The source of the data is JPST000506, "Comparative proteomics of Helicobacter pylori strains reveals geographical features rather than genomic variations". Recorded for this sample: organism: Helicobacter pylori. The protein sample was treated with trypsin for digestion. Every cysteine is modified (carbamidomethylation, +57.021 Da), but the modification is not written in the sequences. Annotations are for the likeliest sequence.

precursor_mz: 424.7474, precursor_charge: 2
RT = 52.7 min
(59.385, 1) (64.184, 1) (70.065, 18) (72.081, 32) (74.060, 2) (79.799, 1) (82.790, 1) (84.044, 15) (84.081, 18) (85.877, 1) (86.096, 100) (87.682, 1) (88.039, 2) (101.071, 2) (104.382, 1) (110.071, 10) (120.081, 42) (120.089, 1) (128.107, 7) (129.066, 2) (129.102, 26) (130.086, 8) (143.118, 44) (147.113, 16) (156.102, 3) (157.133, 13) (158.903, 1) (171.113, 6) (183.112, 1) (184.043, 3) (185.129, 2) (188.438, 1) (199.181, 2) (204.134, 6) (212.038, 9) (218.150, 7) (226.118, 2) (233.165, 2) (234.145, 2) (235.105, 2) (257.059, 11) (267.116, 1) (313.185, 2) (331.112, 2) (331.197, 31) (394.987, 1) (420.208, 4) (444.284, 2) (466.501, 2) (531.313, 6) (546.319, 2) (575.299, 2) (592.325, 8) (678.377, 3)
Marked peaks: y1 (147.113), y2 (234.145), y3 (331.197), y4 (444.284), y5 (531.313), y6 (678.377), b2 (171.113), y1-H2O (129.102), y1-NH3 (130.086), y3-H2O (313.185), a2 (143.118), imm(P) (70.065), imm(K-NH3) (84.081), imm(L/I) (86.096), imm(F) (120.081)
Likeliest peptide: GLFSIPSK, confident
Mods: none; Calculated mass: 847.4804 Da; Backbone bonds with an ion: 6 of 7; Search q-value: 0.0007; Measured neutral mass: 847.480 Da; Residues the ladder does not order: G1-L2